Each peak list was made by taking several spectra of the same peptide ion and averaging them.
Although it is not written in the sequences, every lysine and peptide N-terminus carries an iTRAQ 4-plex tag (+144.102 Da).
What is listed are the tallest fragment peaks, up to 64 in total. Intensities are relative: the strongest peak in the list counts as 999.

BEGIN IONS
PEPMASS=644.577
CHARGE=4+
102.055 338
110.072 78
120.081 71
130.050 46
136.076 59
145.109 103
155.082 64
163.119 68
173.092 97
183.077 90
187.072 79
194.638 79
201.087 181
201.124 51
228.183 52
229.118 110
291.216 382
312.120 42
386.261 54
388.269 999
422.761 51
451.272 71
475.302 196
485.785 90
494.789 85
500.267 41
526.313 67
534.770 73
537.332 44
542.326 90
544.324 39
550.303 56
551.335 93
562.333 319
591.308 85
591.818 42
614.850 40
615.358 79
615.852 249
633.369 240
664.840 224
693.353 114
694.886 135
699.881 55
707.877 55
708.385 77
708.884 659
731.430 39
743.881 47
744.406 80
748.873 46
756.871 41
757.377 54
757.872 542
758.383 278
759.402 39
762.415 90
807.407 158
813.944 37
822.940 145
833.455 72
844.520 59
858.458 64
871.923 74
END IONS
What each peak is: 291.22 y(1) +K, 388.27 y(2) +P, 194.64 y(2)²⁺, 475.30 y(3) +S, 562.33 y(4) +S, 633.37 y(5) +A, 762.42 y(6) +E, 833.46 y(7) +A, 664.84 b(10)²⁺, 693.35 b(11)²⁺ +G, 757.87 b(12)²⁺ +E, 807.41 b(13)²⁺ +V, 871.92 b(14)²⁺ +E, 544.32 y(4)-H2O, 615.36 y(5)-H2O, 744.41 y(6)-H2O, 731.43 b(5)-H3PO4, 844.52 b(6)-H3PO4, 422.76 b(6)-H3PO4²⁺, 451.27 b(7)-H3PO4²⁺, 494.79 b(8)-H3PO4²⁺, 534.77 b(8)-H2O²⁺, 551.34 b(9)-H3PO4²⁺, 591.31 b(9)-H2O²⁺, 615.85 b(10)-H3PO4²⁺, 708.88 b(12)-H3PO4²⁺, 748.87 b(12)-H2O²⁺, 822.94 b(14)-H3PO4²⁺, 858.46 b(15)-H3PO4²⁺, 173.09 int(EA-CO), 183.08 int(EA-H2O), 187.07 int(EG), 201.09 int(EA), 201.12 int(SL), 229.12 int(EV), 102.06 Imm-E, 145.11 cleaved tag, 591.82 b(9)-H2O²⁺ iso1, 758.38 b(12)²⁺ iso1
Peptide call: SSKAS(+79.97)LGSLEGEVEAEASSPK (confidence 0.40); else S(+79.97)SKASLGSLEGEVEAEASSPK (confidence 0.35); else SS(+79.97)KASLGSLEGEVEAEASSPK (confidence 0.20)
The doubt is over which residue is modified.

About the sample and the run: The origin of the sample is Mus musculus. The experiment used HCD for fragmentation.